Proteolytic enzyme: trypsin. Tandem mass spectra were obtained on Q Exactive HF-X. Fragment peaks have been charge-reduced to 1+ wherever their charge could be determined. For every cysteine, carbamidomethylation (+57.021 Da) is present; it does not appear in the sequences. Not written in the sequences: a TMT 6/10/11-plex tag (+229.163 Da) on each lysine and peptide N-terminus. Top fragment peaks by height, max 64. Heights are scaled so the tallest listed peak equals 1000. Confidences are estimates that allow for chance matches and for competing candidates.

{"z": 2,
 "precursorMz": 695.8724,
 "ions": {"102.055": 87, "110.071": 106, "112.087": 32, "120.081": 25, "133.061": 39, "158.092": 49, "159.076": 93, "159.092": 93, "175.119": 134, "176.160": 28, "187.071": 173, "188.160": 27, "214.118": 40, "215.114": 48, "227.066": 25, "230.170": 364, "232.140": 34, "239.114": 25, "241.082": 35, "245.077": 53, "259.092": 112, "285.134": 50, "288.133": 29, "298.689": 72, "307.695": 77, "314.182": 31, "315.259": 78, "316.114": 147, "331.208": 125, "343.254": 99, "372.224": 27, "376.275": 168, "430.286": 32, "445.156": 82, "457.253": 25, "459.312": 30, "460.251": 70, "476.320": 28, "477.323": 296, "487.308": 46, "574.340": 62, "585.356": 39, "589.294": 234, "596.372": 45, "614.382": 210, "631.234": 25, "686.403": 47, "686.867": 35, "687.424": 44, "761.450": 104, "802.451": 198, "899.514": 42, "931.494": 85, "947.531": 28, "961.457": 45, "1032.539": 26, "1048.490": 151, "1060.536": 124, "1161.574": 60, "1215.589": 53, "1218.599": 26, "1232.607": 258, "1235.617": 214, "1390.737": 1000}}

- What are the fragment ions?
  175.119 y(1) +R, 232.140 y(2) +G, 331.208 y(3) +V, 460.251 y(4) +E, 589.294 y(5) +E, 961.457 y(9), 1048.490 y(10) +S, 343.254 b(1) +L, 430.286 b(2) +S, 487.308 b(3) +G, 574.340 b(4) +S, 687.424 b(5) +L, 802.451 b(6) +D, 931.494 b(7) +E, 1060.536 b(8) +E, 158.092 y(1)-NH3, 215.114 y(2)-NH3, 314.182 y(3)-NH3, 315.259 a(1), 459.312 a(3), 1032.539 a(8), 686.867 prec-H2O++, 1390.737 prec, 102.055 E immonium, 112.087 R-NH3 immonium, 230.170 intact tag

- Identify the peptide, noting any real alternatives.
  LSGSLDEEVGR 99%

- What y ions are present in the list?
  y1, y2, y3, y4, y5, y9 and y10.

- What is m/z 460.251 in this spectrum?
  m/z 460.251 is labelled y(4), which refers to the last 4 residues (EVGR), charge 1+.